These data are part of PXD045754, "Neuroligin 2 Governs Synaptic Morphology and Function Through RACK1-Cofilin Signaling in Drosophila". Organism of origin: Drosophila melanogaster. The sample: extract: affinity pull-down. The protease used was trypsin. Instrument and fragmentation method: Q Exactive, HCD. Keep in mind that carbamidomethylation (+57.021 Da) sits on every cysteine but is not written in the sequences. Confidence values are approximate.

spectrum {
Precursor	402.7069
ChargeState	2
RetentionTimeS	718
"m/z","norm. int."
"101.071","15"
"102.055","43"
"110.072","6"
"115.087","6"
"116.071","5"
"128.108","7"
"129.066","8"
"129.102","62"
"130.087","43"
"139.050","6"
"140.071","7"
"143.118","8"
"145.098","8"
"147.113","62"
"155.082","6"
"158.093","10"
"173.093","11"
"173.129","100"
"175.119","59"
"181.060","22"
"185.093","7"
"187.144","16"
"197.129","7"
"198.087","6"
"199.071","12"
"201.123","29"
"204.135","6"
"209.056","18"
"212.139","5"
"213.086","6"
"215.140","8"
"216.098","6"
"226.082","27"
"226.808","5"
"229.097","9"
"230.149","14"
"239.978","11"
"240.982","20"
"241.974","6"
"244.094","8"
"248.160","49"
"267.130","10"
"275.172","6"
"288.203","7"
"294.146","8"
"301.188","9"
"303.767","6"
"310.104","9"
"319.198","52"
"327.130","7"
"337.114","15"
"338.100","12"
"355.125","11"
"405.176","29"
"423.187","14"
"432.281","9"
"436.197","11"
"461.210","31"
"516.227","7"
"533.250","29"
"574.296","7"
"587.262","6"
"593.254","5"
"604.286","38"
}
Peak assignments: y1-NH3 at 158.093, a2 at 173.129, y1 at 175.119, b2 at 201.123, y4^2 at 267.130, y3 at 436.197, y4-NH3 at 516.227, y4 at 533.250, y5-NH3 at 587.262, y5 at 604.286
Suggested sequence: TVAPCTR, strong
Modified residues: only the fixed ones; Theoretical neutral mass: 803.3960 Da; Matched intensity: 27%; Bonds covered: 4 of 6; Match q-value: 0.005; Measured neutral mass: 803.399 Da; Order not fixed by the main ion series: T1-V2, C5-T6